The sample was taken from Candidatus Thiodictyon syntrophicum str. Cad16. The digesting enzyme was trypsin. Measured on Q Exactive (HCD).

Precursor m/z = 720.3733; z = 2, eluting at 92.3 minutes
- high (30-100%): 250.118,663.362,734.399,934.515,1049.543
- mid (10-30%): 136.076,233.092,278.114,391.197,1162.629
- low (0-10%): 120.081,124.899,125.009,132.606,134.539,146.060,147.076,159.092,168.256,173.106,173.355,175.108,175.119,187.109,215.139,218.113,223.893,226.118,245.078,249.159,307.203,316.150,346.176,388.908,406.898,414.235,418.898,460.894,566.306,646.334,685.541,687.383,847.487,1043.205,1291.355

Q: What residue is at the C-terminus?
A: Arginine [R].

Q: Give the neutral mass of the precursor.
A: Computed: 1438.732 Da. Method: (m/z − 1.00728) × 2.

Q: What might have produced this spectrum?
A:
1) NYLDSLAPPFFR [99%]

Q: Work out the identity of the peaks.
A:
mz,ion
120.081,Imm-F
136.076,Imm-Y
175.119,y1
250.118,a2
278.114,b2
316.150,internal-LDS
391.197,b3
566.306,y4
646.334,y5-NH3
663.362,y5
734.399,y6
847.487,y7
934.515,y8
1049.543,y9
1162.629,y10

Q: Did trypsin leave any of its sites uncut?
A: No.

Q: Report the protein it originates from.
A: Lysine decarboxylase (THSYN_12785, A0A2K8U835), residues 142 to 153.